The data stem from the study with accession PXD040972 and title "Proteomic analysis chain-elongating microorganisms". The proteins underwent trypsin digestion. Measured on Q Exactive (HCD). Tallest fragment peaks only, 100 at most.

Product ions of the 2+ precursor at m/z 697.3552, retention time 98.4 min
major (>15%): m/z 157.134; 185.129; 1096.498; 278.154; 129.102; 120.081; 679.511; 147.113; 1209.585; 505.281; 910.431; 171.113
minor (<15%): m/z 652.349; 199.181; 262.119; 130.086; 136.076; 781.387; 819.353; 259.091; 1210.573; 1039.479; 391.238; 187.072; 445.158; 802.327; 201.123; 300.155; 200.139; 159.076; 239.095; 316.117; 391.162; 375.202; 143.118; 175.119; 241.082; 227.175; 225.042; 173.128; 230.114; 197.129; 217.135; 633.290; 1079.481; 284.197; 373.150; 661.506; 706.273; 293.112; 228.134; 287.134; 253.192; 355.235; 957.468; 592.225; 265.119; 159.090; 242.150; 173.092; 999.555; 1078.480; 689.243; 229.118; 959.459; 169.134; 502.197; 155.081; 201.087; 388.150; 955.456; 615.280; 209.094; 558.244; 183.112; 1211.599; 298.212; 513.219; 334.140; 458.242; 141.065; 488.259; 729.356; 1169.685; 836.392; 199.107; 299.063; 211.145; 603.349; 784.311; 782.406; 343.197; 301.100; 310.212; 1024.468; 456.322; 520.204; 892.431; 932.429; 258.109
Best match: ALIGEEEFNIMK [secure]
Mods: none; Formula: C62H100N14O20S; Calculated mass: 1392.6959 Da; Share of listed intensity explained: 69%; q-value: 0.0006; Order not shown by the fragments: A1-L2
Annotation:
mz,ion
157.134,a2
185.129,b2
1096.498,y9
278.154,y2
129.102,y1-H2O
120.081,immonium F
147.113,y1
1209.585,y10
505.281,y4
910.431,y7
171.113,IG internal
652.349,y5
199.181,LI-CO internal
262.119,FN internal
130.086,y1-NH3
781.387,y6
259.091,EE internal
1039.479,y8
391.238,y3
187.072,GE internal
445.158,GEEE internal
300.155,IGE internal
200.139,NI-CO internal
159.076,GE-CO internal
391.162,EFN internal
375.202,FNI internal
143.118,IG-CO internal
241.082,EE-H2O internal
227.175,LI internal
1079.481,y9-NH3
284.197,LIG internal
373.150,EFN-H2O internal
228.134,NI internal
355.235,b4
1078.480,y9-H2O
298.212,b3
488.259,y4-NH3
520.204,EEFN internal
892.431,y7-H2O